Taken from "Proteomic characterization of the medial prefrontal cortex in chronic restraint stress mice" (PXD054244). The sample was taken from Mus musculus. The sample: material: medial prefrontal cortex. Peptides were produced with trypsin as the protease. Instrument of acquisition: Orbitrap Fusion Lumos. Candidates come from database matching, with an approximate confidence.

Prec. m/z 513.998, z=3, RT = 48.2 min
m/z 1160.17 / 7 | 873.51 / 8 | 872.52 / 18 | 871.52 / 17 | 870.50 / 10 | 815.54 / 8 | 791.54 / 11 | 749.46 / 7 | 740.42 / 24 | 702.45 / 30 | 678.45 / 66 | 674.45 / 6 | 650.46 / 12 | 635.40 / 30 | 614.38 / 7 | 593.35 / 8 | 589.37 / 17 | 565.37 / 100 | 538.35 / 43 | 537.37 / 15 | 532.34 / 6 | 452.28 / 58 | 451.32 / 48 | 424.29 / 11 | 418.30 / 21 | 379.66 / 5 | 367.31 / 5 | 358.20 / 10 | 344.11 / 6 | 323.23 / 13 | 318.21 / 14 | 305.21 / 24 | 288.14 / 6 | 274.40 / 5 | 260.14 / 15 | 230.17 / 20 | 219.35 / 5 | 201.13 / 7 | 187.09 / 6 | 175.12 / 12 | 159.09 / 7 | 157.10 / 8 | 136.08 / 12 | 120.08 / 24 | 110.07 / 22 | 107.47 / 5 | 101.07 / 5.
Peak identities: 120.08 is Imm-F, 305.21 is tag ion, 318.21 is y3++, 424.29 is a1+, 451.32 is y1+, 452.28 is b1+, 537.37 is a2+, 538.35 is y2+, 565.37 is b2+, 635.40 is y3+, 650.46 is a3+, 678.45 is b3+, 791.54 is b4+
Interpretation: (tmtpro)-FLILNPSK(tmtpro)
Certainty: 0.99
Alternatives: n/a
PTMs: a TMTpro tag on the N-terminus and a TMTpro tag on K8; Molecular formula: C61[13C]14H124N12[15N]4O17; Explained intensity: 55%; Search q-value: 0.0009; Organism: Mus musculus; Order not fixed by the main ion series: none